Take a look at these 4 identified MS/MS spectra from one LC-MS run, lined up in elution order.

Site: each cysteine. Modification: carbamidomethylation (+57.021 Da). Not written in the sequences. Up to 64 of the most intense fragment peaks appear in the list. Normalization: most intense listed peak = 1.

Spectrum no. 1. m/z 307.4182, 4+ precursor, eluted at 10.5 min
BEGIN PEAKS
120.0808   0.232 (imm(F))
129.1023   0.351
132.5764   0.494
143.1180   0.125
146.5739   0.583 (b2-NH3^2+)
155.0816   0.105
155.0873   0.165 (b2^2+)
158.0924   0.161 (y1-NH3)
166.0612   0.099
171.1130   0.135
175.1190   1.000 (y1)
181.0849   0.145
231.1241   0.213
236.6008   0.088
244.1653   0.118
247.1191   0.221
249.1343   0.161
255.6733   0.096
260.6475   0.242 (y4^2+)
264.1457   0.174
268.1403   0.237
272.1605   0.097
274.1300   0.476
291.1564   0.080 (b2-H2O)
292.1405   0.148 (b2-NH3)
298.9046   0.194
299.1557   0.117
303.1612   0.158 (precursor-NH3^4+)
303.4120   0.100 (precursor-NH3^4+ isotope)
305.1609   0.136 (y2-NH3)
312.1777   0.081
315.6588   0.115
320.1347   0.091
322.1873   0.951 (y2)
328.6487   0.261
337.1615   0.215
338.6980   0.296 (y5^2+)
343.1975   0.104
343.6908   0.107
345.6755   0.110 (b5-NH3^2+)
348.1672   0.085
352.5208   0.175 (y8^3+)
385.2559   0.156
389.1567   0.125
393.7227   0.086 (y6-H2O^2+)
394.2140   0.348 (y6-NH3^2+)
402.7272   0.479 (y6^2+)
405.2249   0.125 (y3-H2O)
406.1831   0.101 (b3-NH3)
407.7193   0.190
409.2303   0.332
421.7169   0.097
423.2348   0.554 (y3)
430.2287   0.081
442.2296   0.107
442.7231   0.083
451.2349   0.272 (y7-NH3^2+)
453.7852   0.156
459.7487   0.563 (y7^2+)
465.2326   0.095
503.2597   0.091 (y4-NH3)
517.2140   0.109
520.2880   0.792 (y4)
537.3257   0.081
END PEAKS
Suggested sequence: [+43.0058]-KHNQRPTFR
Match probability: 99%
Next best: none in contention
Calculated mass: 1225.6428 Da; Precursor mass error: +0.7 ppm

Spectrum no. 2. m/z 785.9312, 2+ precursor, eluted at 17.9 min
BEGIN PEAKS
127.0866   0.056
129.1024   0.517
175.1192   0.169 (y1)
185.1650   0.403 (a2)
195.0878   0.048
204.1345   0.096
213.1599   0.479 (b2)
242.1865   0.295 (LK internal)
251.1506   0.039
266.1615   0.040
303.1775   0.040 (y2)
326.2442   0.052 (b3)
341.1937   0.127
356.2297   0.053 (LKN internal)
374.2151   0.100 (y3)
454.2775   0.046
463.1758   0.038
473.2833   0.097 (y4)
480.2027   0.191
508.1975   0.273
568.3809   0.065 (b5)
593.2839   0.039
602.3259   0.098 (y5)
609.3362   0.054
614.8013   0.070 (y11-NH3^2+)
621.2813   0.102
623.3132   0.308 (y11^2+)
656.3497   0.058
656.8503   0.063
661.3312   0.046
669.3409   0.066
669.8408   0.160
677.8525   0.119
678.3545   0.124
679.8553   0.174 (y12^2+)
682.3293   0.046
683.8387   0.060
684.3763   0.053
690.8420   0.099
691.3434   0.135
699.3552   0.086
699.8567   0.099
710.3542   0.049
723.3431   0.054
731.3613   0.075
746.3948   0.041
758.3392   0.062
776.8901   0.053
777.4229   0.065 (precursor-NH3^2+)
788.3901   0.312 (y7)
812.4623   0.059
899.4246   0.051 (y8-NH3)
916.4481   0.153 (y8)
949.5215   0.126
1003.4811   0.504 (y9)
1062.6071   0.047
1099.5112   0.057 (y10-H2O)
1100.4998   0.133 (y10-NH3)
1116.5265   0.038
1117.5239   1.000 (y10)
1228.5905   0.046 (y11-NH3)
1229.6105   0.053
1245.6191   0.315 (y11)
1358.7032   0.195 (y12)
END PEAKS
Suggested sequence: VILKNSQGEEVAQR
Match probability: 99%
Next best: none in contention
Calculated mass: 1569.8475 Da; Precursor mass error: +0.2 ppm

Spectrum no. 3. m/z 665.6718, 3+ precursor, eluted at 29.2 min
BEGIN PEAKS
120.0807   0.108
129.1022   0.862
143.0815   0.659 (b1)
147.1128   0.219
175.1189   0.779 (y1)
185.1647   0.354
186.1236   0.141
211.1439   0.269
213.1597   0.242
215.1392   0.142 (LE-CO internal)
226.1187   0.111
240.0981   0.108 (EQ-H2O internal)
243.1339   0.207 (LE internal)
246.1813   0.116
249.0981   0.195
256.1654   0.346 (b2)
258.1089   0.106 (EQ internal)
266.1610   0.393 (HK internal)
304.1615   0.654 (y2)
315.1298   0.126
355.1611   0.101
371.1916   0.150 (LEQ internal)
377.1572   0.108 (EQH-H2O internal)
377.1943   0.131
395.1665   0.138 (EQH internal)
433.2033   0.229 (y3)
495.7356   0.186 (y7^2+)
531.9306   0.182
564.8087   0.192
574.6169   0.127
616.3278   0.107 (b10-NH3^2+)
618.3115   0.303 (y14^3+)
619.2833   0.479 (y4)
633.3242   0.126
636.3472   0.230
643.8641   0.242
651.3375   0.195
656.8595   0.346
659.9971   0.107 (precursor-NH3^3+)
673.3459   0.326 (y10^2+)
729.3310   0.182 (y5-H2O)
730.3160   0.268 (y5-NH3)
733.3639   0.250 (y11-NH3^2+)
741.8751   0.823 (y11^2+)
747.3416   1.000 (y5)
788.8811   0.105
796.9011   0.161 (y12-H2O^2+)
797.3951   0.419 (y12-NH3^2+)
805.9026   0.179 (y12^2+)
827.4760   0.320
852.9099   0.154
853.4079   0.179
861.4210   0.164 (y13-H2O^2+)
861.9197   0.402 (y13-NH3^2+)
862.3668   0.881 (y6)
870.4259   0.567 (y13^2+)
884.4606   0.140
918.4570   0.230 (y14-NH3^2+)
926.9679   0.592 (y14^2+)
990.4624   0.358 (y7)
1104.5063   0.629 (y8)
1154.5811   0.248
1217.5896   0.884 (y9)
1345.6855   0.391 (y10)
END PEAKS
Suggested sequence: [+43.0058]-VLEQHKLNKDQWEER
Match probability: 99%
Next best: none in contention
Calculated mass: 1993.9970 Da; Precursor mass error: -1.7 ppm

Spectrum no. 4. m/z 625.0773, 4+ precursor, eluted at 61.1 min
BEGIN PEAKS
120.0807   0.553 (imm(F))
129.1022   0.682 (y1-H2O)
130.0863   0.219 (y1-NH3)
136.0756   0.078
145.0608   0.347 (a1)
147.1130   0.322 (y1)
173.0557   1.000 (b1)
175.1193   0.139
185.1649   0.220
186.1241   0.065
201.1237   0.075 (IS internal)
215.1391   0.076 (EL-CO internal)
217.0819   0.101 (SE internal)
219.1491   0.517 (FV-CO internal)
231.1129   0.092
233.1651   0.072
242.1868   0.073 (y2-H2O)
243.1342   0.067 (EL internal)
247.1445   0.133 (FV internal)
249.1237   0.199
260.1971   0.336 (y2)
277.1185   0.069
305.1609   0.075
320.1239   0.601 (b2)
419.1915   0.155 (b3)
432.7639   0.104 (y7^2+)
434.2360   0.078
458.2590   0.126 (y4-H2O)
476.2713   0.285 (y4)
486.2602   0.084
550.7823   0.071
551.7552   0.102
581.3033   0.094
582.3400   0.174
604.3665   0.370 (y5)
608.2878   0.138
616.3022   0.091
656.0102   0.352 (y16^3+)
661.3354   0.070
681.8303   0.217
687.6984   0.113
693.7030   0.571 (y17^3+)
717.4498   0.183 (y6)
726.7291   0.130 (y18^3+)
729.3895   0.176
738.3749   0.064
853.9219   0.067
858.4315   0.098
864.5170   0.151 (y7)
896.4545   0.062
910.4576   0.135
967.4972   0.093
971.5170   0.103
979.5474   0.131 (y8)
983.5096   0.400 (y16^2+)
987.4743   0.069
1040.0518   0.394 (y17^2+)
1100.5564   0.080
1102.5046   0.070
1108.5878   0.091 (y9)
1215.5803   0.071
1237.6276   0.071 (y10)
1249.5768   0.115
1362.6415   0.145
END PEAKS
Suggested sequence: [+43.0058]-EFVISDRKELEEDFIKSELK
Match probability: 99%
Next best: none in contention
Calculated mass: 2496.2748 Da; Precursor mass error: +2.1 ppm

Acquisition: Material from Homo sapiens was analysed. Experimental condition: clinical group: histologically normal; time: adult; material: natural killer cells; extract: basic reversed-phase peptide fractionation; method: basic reversed-phase fractionation, LTQ Orbitrap Elite; fraction: 27. Protease: trypsin. Precursors were fragmented using HCD.